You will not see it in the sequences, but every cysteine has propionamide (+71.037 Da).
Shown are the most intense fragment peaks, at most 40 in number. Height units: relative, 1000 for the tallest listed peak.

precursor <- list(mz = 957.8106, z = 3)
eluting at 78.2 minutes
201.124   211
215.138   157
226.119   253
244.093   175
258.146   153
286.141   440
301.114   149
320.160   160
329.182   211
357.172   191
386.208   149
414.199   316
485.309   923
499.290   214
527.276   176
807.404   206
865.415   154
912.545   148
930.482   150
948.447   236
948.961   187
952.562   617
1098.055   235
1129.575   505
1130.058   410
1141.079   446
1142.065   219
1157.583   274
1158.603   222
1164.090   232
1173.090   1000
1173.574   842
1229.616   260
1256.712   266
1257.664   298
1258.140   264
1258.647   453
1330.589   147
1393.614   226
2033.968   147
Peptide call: LGDAGISGSASILEDRDM[Oxidation]DPWALPQLK (0.90)
Intensity explained: 61%; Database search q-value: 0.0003; From protein: Solute carrier family 34 member 3 (SLC34A3, G3MXY5); Protein's organism: Bos taurus; Measured neutral mass: 2870.410 Da; Order not fixed by the main ion series: L1-D3, G8-L13, E14-D19, P20-L23, P24-K27
What each peak is:
485.31: y4
952.56: y8
865.42: y14 2+
1129.58: y20 2+
1173.09: y21 2+
1229.62: y22 2+
1258.14: y23 2+
286.14: b3
357.17: b4
414.20: b5
527.28: b6
1141.08: y21-CH4SO 2+
1164.09: y21-H2O 2+
258.15: a3
329.18: a4
499.29: a6
201.12: internal IS
226.12: internal PQ
244.09: internal GDA
301.11: internal GDAG
1258.65: y23 2+ M+1

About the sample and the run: Sample source (organism): Bos taurus. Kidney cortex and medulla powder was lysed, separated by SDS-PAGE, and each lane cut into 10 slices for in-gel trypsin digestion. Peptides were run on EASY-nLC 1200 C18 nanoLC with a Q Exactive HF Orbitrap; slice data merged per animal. Sample conditions: strain: German Holstein; material: kidney cortex and medulla; medium: total mixed ration, 15% crude protein. enzyme=trypsin. Acquisition was done on Q Exactive HF.